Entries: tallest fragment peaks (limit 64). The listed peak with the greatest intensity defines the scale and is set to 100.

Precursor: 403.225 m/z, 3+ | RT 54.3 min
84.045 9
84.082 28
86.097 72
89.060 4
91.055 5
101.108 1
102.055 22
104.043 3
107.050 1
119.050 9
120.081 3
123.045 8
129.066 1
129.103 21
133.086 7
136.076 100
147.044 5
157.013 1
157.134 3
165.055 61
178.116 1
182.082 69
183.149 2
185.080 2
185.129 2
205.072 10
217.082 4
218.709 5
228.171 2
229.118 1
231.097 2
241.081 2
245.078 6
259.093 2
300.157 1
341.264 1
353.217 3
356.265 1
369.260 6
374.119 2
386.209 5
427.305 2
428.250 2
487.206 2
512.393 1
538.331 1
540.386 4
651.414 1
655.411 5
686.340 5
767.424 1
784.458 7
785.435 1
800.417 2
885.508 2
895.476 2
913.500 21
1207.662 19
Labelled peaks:
182.082: y1 +Y
228.171: b2 +KV
356.265: b3 +K
427.305: b4 +A
540.386: b5 +L
655.411: b6 +D
784.458: b7 +E
913.500: b8 +E
767.424: b7-NH3
101.108: a1
512.393: a5
885.508: a8
1207.662: parent
157.134: int AL-CO
185.129: int AL
217.082: int DE-CO
229.118: int LD
231.097: int EE-CO
241.081: int EE-H2O
245.078: int DE
259.093: int EE
300.157: int ALD
374.119: int DEE
428.250: int KALD
487.206: int LDEE
84.045: imm E-H2O
84.082: imm K-NH3
86.097: imm L/I
102.055: imm E
136.076: imm Y
ID: KVKALDEELY
P(correct): 0.99
Molecular formula: C55H90N12O18 | Calculated mass: 1206.6496 Da | Share of listed intensity explained: 69% | Protein match: Glutamine--fructose-6-phosphate aminotransferase [isomerizing] 2 (GFPT2, O94808) | Residues: 62-71 | Measured neutral mass: 1206.653 Da | Residues the ladder does not order: K1-V2

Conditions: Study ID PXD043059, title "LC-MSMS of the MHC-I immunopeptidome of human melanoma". Source organism: Homo sapiens. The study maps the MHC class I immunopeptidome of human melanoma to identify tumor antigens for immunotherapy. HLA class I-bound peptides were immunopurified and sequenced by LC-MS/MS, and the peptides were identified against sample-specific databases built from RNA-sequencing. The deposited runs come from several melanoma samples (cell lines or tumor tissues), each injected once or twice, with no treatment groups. There was no protease digestion in this experiment. Acquired on orbitrap.